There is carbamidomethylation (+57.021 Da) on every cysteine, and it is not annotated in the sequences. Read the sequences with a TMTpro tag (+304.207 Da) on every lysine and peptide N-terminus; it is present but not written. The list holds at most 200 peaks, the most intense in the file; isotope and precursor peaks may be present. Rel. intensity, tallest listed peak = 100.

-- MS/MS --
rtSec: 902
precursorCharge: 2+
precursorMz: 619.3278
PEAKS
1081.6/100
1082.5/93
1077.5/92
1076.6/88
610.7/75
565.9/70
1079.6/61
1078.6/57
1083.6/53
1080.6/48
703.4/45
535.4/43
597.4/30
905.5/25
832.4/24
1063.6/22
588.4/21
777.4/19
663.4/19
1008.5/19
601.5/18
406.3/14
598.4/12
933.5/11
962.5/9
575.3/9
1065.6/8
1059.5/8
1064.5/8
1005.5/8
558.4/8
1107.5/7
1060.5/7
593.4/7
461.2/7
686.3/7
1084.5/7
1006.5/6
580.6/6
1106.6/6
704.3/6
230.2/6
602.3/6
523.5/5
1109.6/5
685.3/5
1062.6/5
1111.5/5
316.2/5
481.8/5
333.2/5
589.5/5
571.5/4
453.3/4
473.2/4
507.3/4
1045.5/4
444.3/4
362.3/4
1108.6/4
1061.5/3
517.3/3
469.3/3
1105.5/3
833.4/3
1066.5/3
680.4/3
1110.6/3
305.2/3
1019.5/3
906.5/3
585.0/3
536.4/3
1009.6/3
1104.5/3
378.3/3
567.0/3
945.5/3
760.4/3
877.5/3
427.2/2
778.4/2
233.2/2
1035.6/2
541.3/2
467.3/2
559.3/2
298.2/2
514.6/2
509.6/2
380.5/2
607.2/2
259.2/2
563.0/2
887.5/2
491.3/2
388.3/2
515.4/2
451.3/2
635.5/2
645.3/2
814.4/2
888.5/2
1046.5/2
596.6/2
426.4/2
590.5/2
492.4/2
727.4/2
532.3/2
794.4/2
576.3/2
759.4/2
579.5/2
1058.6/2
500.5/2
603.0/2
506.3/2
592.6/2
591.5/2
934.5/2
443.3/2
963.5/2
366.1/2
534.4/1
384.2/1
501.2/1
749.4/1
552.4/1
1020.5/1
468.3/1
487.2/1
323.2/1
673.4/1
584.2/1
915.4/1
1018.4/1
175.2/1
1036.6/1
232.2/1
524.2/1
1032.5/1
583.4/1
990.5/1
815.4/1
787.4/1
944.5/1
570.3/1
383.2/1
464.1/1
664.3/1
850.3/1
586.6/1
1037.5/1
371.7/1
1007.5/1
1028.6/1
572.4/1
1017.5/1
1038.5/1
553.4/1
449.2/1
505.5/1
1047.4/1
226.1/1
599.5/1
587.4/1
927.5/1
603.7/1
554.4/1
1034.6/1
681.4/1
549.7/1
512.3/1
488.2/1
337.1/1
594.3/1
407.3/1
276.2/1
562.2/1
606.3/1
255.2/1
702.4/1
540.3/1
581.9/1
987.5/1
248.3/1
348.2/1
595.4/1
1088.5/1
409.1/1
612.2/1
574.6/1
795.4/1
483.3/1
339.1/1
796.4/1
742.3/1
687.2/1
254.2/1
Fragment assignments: y3 +GTR 333.2 | y4 +Q 461.2 | y5 +N 575.3 | y6 +Q 703.4 | y7 +E 832.4 | b1 +T 406.3 | b2 +E 535.4 | b3 +Q 663.4 | b4 +N 777.4 | b5 +Q 905.5 | b6 +G 962.5 | b7 +T 1063.6 | y3-NH3 316.2 | y5-NH3 558.4 | y6-H2O 685.3 | y6-NH3 686.3 | b2-H2O 517.3 | b4-NH3 760.4 | b6-NH3 945.5 | b7-H2O 1045.5 | a1 378.3 | a2 507.3 | a5 877.5 | a7 1035.6 | parent-H2O 2+ 610.7 | b1 13C 407.3 | b2 13C 536.4 | y5-NH3 13C 559.3 | y5 13C 576.3 | b3 13C 664.3 | y6-NH3 13C 687.2 | y6 13C 704.3 | b4 13C 778.4 | y7 13C 833.4 | b5 13C 906.5 | b6 13C 963.5 | b7 13C 1064.5
Proposed peptide: TEQNQGTR (confidence 99%)
Modified residues: only the fixed ones | Chemical formula: C43[13C]7H85N15[15N]2O19 | Organism: Rattus norvegicus | Measured neutral mass: 1236.641 Da | Residues whose order the peaks leave open: none

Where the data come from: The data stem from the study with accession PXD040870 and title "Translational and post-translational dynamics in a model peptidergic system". This one is from Rattus norvegicus. Tissue lysed, trypsin digested, TMTpro 16-plex labelled and pooled; high pH reversed-phase fractionation (20 fractions) or TiO2/FeNTA phosphopeptide enrichment; nano-LC Orbitrap Fusion Lumos, SPS-MS3. Protease used: trypsin. These are CID spectra acquired on Orbitrap Fusion Lumos. Fragment m/z values are accurate only to about 0.5.